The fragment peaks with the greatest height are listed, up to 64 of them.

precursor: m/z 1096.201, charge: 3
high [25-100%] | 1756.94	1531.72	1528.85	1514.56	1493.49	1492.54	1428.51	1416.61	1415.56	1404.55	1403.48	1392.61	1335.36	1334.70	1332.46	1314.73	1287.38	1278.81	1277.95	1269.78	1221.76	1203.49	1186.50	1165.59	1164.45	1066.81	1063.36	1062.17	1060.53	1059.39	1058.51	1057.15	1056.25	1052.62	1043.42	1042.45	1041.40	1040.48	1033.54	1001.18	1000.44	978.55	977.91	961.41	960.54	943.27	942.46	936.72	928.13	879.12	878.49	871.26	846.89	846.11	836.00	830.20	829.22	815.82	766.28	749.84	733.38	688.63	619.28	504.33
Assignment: M[Oxidation]VSLLQEKNDLQLQVQAEQDNLNDAEER - near certain
Calculated monoisotopic mass: 3285.5783 Da; Cleavages seen: 15 of 27; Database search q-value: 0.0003; Organism: Mus musculus
Ion assignments:
733.38,y(6)
1059.39,b(9)
1403.48,y(12)
960.54,y(8)
1277.95,b(22) 2+
878.49,b(15) 2+
1492.54,b(26) 2+
1332.46,y(11)
936.72,y(16) 2+
1060.53,b(9) M+1
1203.49,y(10)
1404.55,y(12) M+1
619.28,y(5)
1528.85,b(13)
829.22,b(14) 2+
961.41,y(8) M+1
942.46,b(16) 2+
1164.45,b(20) 2+
1057.15,y(18) 2+
1334.70,b(23) 2+
1531.72,y(13)
977.91,b(17) 2+
815.82,y(14) 2+
1392.61,b(24) 2+
1000.44,y(17) 2+
1415.56,b(12)
504.33,y(4)

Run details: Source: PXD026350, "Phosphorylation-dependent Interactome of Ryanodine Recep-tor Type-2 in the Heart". Sample source (organism): Mus musculus. Conditions of this sample: material: heart ventricle lysate; treatment: IgG isotype control antibody. Peptides were produced with trypsin as the protease. Run on LTQ Orbitrap Discovery, fragmented with CID. Low-resolution MS/MS; allow 0.5 m/z on fragment masses.